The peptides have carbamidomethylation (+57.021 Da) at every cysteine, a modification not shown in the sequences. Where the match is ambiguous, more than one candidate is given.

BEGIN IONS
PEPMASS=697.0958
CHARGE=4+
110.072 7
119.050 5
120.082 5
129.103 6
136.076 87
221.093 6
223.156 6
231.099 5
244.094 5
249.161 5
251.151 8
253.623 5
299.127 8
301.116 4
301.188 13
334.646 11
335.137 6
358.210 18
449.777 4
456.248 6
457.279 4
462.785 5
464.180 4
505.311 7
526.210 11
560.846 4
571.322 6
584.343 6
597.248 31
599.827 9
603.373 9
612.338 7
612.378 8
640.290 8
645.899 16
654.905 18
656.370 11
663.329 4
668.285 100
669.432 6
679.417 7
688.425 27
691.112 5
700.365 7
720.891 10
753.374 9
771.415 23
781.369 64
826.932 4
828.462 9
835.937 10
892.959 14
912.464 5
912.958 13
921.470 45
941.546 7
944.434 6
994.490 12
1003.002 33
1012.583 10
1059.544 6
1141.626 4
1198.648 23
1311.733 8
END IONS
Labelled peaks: 110.072 -> immonium H, 129.103 -> y1-H2O+, 136.076 -> immonium Y, 221.093 -> internal YG, 223.156 -> a2+, 231.099 -> internal ET, 244.094 -> internal NE, 251.151 -> b2+, 299.127 -> b5++, 301.116 -> internal GNE, 301.188 -> y3+, 334.646 -> b6++, 335.137 -> internal YGN, 358.210 -> y4+, 457.279 -> y5+, 464.180 -> internal YGNE, 526.210 -> b4+, 571.322 -> y6+, 597.248 -> b5+, 599.827 -> y12++, 640.290 -> a6+, 656.370 -> y13++, 668.285 -> b6+, 700.365 -> y7+, 720.891 -> y14++, 753.374 -> a7+, 771.415 -> y15++, 781.369 -> b7+, 826.932 -> y16-H2O++, 828.462 -> y8+, 835.937 -> y16++, 892.959 -> y17++, 912.464 -> y18-H2O++, 912.958 -> y18-NH3++, 921.470 -> y18++, 941.546 -> y9+, 944.434 -> b8+, 994.490 -> y19-NH3++, 1003.002 -> y19++, 1012.583 -> y10+, 1059.544 -> y20++, 1141.626 -> y11+, 1198.648 -> y12+, 1311.733 -> y13+
Leading candidate: HIDCAAIYGNETEIGEALKENVGPGK (confidence 0.99)
Modified residues: only the fixed ones | Elemental formula: C119H189N33O42S | Calculated mass: 2784.3389 Da | Intensity explained: 81% | Bond coverage: 21 of 25 | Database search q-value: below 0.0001 | From protein: Aldo-keto reductase family 1 member A1 (AKR1A1, Q3ZCJ2) | Residues whose order the peaks leave open: H1-I2, D3-C4, P24-K26

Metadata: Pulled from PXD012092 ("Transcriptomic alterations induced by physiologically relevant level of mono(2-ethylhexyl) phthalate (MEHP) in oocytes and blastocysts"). The material is from Bos taurus. The study tests whether a physiologically relevant residual level of MEHP (20 nM) during in vitro maturation of bovine oocytes alters the oocytes and the blastocysts derived from them. The oocytes were matured with or without MEHP for 22 h, and a feasibility proteomic comparison was made on pools of 200 mature oocytes per group (control and MEHP). Conditions of this sample: material: in vitro matured oocytes (pool of 200). Digestion of the proteins employed trypsin. Measured on Q Exactive.